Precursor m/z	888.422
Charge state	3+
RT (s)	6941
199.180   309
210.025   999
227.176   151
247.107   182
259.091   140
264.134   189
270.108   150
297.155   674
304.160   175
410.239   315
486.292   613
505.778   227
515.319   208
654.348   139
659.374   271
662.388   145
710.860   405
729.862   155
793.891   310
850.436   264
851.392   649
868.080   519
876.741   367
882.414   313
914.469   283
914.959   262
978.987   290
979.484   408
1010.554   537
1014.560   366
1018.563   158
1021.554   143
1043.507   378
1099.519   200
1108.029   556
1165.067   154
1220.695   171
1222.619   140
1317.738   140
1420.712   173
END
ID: QYR[+0.9840]EEEQLQQEEEQLLREER (confidence 0.40)
Assigned peaks: y2 at 304.160, y11 2+ at 729.862, y12 2+ at 793.891, y13 2+ at 850.436, y14 2+ at 914.469, y15 2+ at 978.987, y16 2+ at 1043.507, y17 2+ at 1108.029, y17-NH3 2+ at 1099.519, a2 at 264.134, parent-H2O 3+ at 882.414, y15 2+ M+1 at 979.484

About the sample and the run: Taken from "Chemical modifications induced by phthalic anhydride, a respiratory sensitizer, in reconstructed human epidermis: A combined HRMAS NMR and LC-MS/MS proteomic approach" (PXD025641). The sample originates from Homo sapiens. The digest was prepared with trypsin. MS instrument: Q Exactive HF.